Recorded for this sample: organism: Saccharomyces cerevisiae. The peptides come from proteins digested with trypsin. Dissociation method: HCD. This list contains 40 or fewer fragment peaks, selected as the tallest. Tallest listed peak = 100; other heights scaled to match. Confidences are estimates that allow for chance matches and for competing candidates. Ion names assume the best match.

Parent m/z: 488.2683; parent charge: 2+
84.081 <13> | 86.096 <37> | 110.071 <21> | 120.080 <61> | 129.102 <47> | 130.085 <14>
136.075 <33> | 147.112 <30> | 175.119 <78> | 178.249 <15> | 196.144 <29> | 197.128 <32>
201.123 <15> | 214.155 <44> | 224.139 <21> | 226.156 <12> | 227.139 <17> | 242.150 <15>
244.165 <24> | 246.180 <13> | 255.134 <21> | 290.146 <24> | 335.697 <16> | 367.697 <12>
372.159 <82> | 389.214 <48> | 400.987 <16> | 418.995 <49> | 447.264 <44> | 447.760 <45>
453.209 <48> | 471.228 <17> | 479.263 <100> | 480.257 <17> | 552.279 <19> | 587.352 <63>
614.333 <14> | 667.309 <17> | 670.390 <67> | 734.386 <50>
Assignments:
immonium L/I	86.096
y1	175.119
a2	214.155
b2-H2O	224.139
b2	242.150
y2	290.146
y6-CH4SO++	335.697
y6++	367.697
b3-NH3	372.159
y3	389.214
b4-NH3	471.228
precursor-H2O++	479.263
y5	587.352
y6-CH4SO	670.390
y6	734.386
Candidate peptides:
#1 QIM(ox)VVVDR | near certain
Modifications: oxidation on M3; Formula: C41H74N12O13S; Monoisotopic mass: 974.5219 Da; Precursor error: +0.1 ppm; Share of listed intensity explained: 50%; Backbone bonds with an ion: 5 of 7; Order taken from the database: Q1-I2